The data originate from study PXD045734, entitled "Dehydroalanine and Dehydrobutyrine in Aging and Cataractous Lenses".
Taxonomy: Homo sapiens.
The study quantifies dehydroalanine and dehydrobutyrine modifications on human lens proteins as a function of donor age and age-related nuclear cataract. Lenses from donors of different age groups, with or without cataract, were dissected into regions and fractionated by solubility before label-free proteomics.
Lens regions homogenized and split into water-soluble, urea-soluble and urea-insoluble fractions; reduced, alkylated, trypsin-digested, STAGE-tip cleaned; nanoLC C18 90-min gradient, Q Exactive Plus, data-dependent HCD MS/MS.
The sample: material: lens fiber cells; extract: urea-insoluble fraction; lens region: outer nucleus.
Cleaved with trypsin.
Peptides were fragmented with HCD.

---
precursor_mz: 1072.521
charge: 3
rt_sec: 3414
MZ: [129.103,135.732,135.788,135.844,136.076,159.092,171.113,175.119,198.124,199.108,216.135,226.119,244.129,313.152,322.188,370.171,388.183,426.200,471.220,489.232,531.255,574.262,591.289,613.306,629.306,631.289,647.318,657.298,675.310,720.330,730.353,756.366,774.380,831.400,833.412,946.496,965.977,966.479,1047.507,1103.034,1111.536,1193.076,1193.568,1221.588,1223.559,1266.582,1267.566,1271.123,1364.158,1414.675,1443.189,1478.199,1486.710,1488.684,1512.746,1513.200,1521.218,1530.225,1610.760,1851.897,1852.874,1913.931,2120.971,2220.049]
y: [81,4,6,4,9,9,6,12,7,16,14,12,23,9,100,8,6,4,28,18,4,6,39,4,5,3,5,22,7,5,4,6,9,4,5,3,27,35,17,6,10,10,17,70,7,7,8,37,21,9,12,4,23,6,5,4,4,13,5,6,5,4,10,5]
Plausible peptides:
1) [Carbamidomethyl]-VSSGTWVGYQYPGYRGYQYLLEPGDFR (0.90)
Calculated monoisotopic mass: 3214.5148 Da
Bonds covered: 17 of 26
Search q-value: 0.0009
Source protein: Beta-crystallin B1 (CRYBB1, P53674)
Annotated peaks: 129.103 [a1+], 136.076 [imm. Y], 159.092 [imm. W], 175.119 [y1+], 216.135 [a2+], 226.119 [b2-H2O+], 244.129 [b2+], 313.152 [b3-H2O+], 322.188 [y2+], 370.171 [b4-H2O+], 388.183 [b4+], 471.220 [b5-H2O+], 489.232 [b5+], 574.262 [y5-NH3+], 591.289 [y5+], 647.318 [a6+], 657.298 [b6-H2O+], 675.310 [b6+], 720.330 [y6+], 756.366 [b7-H2O+], 774.380 [b7+], 831.400 [b8+], 833.412 [y7+], 946.496 [y8+], 965.977 [y16++], 966.479 [y16++ iso1], 1047.507 [y17++], 1103.034 [y18-NH3++], 1111.536 [y18++], 1193.076 [y19++], 1193.568 [y19++ iso1], 1221.588 [y20++], 1267.566 [b11-H2O+], 1271.123 [y21++], 1364.158 [y22++], 1414.675 [y23++], 1443.189 [y24++], 1478.199 [y25-NH3++], 1486.710 [y25++], 1521.218 [b26++], 1530.225 [y26++], 1913.931 [y16-NH3+]